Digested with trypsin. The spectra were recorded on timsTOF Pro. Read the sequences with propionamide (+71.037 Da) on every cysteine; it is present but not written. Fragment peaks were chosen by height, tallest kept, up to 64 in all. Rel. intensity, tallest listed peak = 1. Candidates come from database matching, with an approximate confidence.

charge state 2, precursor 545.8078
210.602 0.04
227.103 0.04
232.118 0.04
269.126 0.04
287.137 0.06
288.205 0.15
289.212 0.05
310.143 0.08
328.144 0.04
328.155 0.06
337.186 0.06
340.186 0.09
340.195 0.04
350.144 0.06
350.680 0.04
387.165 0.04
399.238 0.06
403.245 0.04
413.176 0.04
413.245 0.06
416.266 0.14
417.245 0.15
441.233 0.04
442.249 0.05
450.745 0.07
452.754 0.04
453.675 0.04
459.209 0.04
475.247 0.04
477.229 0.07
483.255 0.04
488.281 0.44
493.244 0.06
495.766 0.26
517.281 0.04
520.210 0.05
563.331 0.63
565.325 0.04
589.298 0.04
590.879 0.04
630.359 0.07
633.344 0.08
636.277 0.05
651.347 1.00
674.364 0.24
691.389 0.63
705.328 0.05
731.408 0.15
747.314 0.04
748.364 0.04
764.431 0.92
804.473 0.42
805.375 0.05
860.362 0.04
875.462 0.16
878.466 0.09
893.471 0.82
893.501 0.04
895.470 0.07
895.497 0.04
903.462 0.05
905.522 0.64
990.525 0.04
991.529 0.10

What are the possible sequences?
GQTLQFQLR (near certain, 99%)

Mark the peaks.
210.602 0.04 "n/a"
227.103 0.04 "n/a"
232.118 0.04 "n/a"
269.126 0.04 "b(3)-H2O"
287.137 0.06 "b(3)"
288.205 0.15 "y(2)"
289.212 0.05 "n/a"
310.143 0.08 "n/a"
328.144 0.04 "n/a"
328.155 0.06 "n/a"
337.186 0.06 "n/a"
340.186 0.09 "n/a"
340.195 0.04 "n/a"
350.144 0.06 "n/a"
350.680 0.04 "n/a"
387.165 0.04 "n/a"
399.238 0.06 "y(3)-NH3"
403.245 0.04 "n/a"
413.176 0.04 "n/a"
413.245 0.06 "n/a"
416.266 0.14 "y(3)"
417.245 0.15 "n/a"
441.233 0.04 "n/a"
442.249 0.05 "n/a"
450.745 0.07 "n/a"
452.754 0.04 "n/a"
453.675 0.04 "n/a"
459.209 0.04 "n/a"
475.247 0.04 "n/a"
477.229 0.07 "n/a"
483.255 0.04 "n/a"
488.281 0.44 "n/a"
493.244 0.06 "n/a"
495.766 0.26 "n/a"
517.281 0.04 "int LQFQ"
520.210 0.05 "n/a"
563.331 0.63 "y(4)"
565.325 0.04 "n/a"
589.298 0.04 "n/a"
590.879 0.04 "n/a"
630.359 0.07 "n/a"
633.344 0.08 "n/a"
636.277 0.05 "n/a"
651.347 1.00 "n/a"
674.364 0.24 "y(5)-NH3"
691.389 0.63 "y(5)"
705.328 0.05 "n/a"
731.408 0.15 "n/a"
747.314 0.04 "n/a"
748.364 0.04 "n/a"
764.431 0.92 "n/a"
804.473 0.42 "y(6)"
805.375 0.05 "n/a"
860.362 0.04 "n/a"
875.462 0.16 "n/a"
878.466 0.09 "n/a"
893.471 0.82 "n/a"
893.501 0.04 "n/a"
895.470 0.07 "n/a"
895.497 0.04 "n/a"
903.462 0.05 "n/a"
905.522 0.64 "y(7)"
990.525 0.04 "n/a"
991.529 0.10 "n/a"

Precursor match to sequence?
By calculation the m/z is 545.8038, which means an error of +7.3 ppm.

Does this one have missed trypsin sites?
Zero missed sites.

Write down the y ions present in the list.
y2, y3, y4, y5, y6 and y7.